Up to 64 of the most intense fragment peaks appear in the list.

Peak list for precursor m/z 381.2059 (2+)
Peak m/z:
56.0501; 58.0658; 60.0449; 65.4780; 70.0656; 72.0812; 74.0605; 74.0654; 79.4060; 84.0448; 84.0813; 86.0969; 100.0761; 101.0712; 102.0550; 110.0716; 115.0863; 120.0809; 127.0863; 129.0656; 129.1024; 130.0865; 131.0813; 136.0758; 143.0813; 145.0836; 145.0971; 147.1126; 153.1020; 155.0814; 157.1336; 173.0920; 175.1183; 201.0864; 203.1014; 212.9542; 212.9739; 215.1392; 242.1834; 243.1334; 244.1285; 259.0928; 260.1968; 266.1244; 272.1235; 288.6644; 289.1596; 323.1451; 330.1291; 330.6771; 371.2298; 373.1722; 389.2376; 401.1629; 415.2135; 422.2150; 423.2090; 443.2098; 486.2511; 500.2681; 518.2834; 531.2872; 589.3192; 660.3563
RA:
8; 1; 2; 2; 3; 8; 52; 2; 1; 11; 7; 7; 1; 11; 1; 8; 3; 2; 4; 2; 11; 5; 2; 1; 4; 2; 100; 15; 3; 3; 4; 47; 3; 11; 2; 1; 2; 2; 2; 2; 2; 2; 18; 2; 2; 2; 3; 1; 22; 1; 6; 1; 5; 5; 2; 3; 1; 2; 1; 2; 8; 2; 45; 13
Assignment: TAAEEIK
Certainty: 0.99
PTMs: none; Backbone bonds with an ion: 6 of 6; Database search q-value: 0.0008; From protein: Hydroxysteroid dehydrogenase-like protein 2 (HSDL2, A4FUZ6); Residues: 56-62; Measured neutral mass: 760.397 Da; Peptide ends: one end was not made by the enzyme; Order not fixed by the main ion series: none
Fragment annotation: 145.0971 is a2, 74.0605 is a1, 173.0920 is b2, 589.3192 is y5, 330.1291 is internal AEE, 260.1968 is y2, 147.1126 is y1, 660.3563 is y6, 84.0448 is immonium E-H2O, 129.1024 is y1-H2O, 201.0864 is internal AE, 518.2834 is y4, 84.0813 is immonium K-NH3, 86.0969 is immonium L/I, 371.2298 is y3-H2O, 130.0865 is y1-NH3, 389.2376 is y3, 143.0813 is internal AA, 155.0814 is b2-H2O, 115.0863 is internal AA-CO, 500.2681 is y4-H2O, 244.1285 is b3, 259.0928 is internal EE, 272.1235 is internal AAE, 243.1334 is internal EI, 215.1392 is internal EI-CO, 373.1722 is b4, 102.0550 is immonium E

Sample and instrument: Taxon: Bos taurus. Experimental condition: strain: German Holstein; material: kidney cortex and medulla; medium: total mixed ration, 15% crude protein. For digestion, trypsin was used. The instrument in this experiment was Q Exactive HF.